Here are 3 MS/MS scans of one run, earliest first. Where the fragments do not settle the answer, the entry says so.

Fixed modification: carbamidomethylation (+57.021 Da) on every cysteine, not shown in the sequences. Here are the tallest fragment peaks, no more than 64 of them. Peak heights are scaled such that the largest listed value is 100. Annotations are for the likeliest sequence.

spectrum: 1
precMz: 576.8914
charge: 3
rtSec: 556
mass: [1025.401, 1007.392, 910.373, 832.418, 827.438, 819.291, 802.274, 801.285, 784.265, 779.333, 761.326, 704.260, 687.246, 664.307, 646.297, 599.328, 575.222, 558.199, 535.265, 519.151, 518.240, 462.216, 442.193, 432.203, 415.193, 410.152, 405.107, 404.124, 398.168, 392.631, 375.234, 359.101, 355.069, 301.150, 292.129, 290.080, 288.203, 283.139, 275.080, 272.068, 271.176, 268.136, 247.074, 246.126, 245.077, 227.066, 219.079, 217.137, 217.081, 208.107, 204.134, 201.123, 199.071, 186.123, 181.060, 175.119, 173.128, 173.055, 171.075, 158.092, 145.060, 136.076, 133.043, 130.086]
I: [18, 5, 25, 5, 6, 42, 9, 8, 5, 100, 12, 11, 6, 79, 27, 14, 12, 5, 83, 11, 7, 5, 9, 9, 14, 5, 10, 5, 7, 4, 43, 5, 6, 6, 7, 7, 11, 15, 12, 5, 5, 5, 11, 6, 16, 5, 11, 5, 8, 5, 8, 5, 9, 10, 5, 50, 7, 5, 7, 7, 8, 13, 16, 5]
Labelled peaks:
* 175.119 = y1 +R
* 288.203 = y2 +I
* 375.234 = y3 +S
* 535.265 = y4 +C
* 268.136 = y4++
* 664.307 = y5 +E
* 779.333 = y6 +D
* 910.373 = y7 +M
* 1025.401 = y8 +D
* 173.055 = b2 +DG
* 301.150 = b3 +K
* 415.193 = b4 +N
* 575.222 = b5 +C
* 704.260 = b6 +E
* 819.291 = b7 +D
* 410.152 = b7++
* 158.092 = y1-NH3
* 271.176 = y2-NH3
* 518.240 = y4-NH3
* 646.297 = y5-H2O
* 761.326 = y6-H2O
* 1007.392 = y8-H2O
* 283.139 = b3-H2O
* 398.168 = b4-NH3
* 558.199 = b5-NH3
* 801.285 = b7-H2O
* 145.060 = a2
* 173.128 = internal-SI-CO
* 186.123 = internal-GK
* 201.123 = internal-SI
* 217.081 = internal-ED-CO
* 219.079 = internal-DM-CO
* 227.066 = internal-ED-H2O
* 245.077 = internal-ED
* 247.074 = internal-DM
* 272.068 = internal-CE-H2O
* 275.080 = internal-NC
* 290.080 = internal-CE
* 404.124 = internal-NCE
* 405.107 = internal-CED
* 519.151 = internal-NCED
* 133.043 = Imm-C(cam)
Proposed sequence: DGKNCEDMDECSIR
Estimated confidence: confident
Elemental formula: C64H105N21O29S3
Calculated mass: 1727.6549 Da
Explained intensity: 83%

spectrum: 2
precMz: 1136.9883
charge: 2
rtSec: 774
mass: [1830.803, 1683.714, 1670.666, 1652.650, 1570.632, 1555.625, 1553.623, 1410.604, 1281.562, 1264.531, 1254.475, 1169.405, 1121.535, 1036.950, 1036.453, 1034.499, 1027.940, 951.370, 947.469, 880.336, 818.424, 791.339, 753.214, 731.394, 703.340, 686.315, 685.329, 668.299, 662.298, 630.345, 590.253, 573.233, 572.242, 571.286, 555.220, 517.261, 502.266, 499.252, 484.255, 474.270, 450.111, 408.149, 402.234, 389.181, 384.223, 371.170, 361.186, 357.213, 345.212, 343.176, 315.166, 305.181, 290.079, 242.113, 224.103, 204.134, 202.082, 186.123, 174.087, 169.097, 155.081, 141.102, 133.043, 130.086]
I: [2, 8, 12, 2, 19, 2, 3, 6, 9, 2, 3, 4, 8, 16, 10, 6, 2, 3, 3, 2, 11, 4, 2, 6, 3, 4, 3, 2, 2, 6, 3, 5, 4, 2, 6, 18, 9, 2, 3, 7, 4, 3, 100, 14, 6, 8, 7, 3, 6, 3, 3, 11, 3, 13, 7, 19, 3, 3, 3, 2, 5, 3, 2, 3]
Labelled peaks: none
Proposed sequence: no confident match

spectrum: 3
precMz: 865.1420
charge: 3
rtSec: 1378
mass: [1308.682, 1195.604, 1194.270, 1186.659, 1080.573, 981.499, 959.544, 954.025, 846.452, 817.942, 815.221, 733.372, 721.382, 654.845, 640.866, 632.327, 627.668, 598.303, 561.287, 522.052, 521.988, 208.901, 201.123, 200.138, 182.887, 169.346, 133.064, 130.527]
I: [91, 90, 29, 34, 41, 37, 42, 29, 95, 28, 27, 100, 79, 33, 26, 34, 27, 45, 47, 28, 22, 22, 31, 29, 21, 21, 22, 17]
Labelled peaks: none
Proposed sequence: no confident match

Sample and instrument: Material from Homo sapiens was analysed. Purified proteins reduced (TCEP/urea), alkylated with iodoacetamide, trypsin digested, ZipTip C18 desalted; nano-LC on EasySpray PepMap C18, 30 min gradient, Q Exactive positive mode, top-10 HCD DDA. Sample details: strain: HEK293T; material: recombinant protein purified from conditioned medium; genotype: wild type; protein: FBN1 N-terminal fragment. Protease for the digest: trypsin. Which instrument and fragmentation? Q Exactive and HCD.